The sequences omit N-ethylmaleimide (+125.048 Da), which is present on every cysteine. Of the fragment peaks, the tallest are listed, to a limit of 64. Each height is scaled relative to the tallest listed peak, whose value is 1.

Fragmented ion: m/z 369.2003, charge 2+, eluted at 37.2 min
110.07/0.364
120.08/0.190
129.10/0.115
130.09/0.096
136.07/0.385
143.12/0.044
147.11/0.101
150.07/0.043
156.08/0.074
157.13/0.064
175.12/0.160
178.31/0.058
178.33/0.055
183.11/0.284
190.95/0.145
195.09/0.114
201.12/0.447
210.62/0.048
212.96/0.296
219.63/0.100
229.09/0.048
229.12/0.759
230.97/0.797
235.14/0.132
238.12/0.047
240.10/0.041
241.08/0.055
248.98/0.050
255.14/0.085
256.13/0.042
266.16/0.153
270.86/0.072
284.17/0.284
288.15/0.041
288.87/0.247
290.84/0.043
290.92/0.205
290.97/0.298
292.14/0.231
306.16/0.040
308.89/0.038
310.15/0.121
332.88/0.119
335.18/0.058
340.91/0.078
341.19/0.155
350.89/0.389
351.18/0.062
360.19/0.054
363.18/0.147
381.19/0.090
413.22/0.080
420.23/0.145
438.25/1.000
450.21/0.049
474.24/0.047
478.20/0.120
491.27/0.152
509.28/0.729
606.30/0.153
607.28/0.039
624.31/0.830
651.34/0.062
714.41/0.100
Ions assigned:
ion	m/z
y_1 +K	147.11
y_2 +H	284.17
y_3 +G	341.19
y_4 +P	438.25
y_4^2	219.63
y_5 +A	509.28
y_5^2	255.14
y_6 +D	624.31
b_2 +LD	229.12
y_1-18	129.10
y_1-17	130.09
y_2-18	266.16
y_4-18	420.23
y_6-18	606.30
y_6-17	607.28
a_2	201.12
prec-18^2	360.19
int GH	195.09
int PGH	292.14
int APGH	363.18
imm(H)	110.07
Peptide: LDAPGHK, 99%
Mods: none
Molecular formula: C32H52N10O10
Error: -1.0 ppm
Cleavages seen: 6 of 6
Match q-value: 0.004
Precursor neutral mass: 736.386 Da

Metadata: Organisms in this study: Yarrowia lipolytica and Rhodotorula toruloides. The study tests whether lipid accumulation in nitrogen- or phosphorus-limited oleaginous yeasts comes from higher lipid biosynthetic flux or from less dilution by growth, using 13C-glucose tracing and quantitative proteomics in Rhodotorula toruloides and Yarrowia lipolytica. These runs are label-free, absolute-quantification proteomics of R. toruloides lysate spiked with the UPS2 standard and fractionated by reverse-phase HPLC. The peptides result from digestion with trypsin. The fragmentation method was HCD.